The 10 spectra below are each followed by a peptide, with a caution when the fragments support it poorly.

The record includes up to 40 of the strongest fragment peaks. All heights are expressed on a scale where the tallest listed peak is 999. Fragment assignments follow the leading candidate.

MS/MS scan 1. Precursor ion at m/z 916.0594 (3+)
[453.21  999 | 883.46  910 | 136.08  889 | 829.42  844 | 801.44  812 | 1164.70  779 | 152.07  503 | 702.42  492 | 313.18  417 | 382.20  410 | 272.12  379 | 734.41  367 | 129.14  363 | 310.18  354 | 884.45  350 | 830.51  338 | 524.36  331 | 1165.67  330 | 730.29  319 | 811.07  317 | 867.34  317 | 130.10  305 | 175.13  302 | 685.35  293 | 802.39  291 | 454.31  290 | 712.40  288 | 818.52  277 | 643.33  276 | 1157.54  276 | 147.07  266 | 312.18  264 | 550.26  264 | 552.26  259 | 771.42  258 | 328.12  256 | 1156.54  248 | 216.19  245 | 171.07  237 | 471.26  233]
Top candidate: none found

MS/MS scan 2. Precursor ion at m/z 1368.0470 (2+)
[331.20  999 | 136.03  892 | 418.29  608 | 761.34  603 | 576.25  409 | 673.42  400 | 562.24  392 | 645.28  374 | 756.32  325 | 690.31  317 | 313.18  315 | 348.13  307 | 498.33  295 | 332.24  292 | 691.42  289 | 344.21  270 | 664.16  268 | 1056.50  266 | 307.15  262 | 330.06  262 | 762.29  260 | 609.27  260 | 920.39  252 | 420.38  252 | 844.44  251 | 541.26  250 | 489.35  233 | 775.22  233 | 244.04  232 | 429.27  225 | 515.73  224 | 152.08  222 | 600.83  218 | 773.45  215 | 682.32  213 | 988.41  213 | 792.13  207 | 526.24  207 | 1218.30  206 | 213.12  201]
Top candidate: none found

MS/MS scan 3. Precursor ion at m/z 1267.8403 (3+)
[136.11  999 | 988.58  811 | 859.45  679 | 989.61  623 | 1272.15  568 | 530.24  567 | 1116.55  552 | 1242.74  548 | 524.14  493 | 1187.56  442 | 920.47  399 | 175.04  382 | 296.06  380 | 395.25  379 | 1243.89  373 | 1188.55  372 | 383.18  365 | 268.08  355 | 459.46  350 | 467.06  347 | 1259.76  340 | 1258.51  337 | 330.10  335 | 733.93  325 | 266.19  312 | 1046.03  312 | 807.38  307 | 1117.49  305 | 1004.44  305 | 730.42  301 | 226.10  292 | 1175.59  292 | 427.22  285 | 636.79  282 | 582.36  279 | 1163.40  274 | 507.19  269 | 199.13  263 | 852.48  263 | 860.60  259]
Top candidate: none found

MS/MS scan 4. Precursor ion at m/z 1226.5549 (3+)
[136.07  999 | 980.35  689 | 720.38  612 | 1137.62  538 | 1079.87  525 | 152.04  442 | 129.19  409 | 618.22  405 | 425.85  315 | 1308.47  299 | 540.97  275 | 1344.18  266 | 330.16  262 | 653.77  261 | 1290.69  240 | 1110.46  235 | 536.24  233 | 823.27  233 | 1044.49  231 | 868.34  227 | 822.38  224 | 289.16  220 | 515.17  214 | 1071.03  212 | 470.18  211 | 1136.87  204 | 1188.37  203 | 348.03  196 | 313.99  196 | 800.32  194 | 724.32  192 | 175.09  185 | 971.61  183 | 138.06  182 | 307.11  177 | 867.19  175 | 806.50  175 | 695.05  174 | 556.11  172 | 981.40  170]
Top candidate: no confident match

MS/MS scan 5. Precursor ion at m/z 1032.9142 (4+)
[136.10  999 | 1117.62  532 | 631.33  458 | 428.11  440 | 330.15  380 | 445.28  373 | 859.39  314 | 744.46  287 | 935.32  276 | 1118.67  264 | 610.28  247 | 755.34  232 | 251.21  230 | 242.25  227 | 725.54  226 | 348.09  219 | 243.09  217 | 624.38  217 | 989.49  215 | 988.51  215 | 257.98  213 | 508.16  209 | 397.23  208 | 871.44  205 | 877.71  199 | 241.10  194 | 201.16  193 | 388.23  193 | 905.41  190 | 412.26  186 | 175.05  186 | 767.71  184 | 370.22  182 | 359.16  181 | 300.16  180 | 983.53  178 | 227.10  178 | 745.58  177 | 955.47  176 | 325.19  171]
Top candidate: no reliable match

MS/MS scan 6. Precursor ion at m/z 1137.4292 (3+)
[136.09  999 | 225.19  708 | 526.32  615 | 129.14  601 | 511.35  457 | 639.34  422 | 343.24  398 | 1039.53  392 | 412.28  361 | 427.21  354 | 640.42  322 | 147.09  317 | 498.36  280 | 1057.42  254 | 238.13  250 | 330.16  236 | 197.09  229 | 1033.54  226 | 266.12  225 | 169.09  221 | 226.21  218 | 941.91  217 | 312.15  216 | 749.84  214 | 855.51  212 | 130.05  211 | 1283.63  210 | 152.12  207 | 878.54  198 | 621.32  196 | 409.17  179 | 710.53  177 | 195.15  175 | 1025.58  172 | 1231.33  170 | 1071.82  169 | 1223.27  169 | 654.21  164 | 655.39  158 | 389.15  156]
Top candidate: unknown

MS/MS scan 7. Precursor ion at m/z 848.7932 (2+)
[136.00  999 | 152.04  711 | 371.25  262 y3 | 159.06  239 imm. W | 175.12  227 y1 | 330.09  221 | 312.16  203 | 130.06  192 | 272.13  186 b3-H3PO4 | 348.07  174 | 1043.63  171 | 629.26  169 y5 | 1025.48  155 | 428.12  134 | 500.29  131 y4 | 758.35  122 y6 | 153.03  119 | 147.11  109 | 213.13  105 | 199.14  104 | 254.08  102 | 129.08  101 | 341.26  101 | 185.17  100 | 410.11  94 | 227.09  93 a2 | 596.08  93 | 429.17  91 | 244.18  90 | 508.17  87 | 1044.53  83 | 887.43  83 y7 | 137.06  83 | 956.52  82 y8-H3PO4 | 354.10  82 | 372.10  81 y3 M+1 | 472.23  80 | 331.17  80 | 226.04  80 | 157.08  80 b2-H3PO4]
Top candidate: SS(+79.97)DWSS(+79.97)EEEEPVR [0.50]; else S(+79.97)SDWSS(+79.97)EEEEPVR [0.25]; else SS(+79.97)DWS(+79.97)SEEEEPVR [0.15]; else S(+79.97)SDWS(+79.97)SEEEEPVR [0.05]

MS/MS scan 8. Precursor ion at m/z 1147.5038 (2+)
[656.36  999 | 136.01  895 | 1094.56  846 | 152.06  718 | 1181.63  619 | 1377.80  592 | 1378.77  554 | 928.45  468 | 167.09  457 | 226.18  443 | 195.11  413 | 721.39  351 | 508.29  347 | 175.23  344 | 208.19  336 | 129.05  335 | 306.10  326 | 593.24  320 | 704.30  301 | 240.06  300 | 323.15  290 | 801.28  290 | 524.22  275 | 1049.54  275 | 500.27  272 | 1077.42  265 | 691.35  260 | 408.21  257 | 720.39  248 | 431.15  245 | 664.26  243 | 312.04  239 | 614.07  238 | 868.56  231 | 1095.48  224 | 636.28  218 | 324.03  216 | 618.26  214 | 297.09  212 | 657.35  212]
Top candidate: no confident match

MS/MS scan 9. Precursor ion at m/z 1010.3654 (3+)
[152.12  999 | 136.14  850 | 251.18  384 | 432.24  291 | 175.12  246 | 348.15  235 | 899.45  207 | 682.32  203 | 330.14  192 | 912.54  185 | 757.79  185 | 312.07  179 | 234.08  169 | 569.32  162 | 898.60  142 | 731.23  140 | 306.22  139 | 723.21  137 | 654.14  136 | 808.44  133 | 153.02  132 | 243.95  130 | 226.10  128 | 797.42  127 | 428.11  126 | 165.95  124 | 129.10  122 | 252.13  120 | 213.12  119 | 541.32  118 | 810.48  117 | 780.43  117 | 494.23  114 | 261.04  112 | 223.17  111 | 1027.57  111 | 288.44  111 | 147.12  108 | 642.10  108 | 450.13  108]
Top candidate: no reliable match

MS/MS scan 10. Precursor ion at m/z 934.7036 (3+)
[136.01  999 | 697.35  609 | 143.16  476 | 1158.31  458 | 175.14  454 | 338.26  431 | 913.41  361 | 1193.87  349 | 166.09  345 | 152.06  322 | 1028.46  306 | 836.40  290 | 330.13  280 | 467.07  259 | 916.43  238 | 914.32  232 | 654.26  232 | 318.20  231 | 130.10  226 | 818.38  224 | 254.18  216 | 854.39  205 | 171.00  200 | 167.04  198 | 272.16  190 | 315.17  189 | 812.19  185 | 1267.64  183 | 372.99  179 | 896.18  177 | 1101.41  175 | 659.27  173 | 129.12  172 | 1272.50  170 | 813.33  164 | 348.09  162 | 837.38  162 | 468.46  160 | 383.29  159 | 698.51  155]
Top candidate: none found

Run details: The sample originates from Mus musculus. Measurements were performed with Orbitrap Fusion Lumos as the instrument. Fragment tolerance: 0.5 m/z.